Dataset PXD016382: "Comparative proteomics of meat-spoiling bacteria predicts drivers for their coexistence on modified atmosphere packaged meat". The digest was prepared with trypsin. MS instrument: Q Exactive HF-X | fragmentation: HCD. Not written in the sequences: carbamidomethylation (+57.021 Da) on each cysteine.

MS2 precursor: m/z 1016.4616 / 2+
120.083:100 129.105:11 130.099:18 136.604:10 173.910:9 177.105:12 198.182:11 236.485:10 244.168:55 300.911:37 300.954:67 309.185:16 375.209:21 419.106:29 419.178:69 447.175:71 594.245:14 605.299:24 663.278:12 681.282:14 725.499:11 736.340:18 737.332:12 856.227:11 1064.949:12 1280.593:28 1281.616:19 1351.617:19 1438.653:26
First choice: [Gln->pyro-Glu]-QMGFFSATSNEIMTEMPK, probability 90%
Precursor mass error: +14.7 ppm | Intensity explained: 61% | Cleavages seen: 8 of 17 | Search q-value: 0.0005 | Precursor neutral mass: 2030.909 Da
Labelled peaks: y(2) 244.168; y(3) 375.209; y(5) 605.299; y(6) 736.340; y(11) 1280.593; y(12) 1351.617; y(13) 1438.653; b(4) 447.175; b(5) 594.245; b(6) 681.282; y(1)-H2O 129.105; a(4) 419.178; immonium F 120.083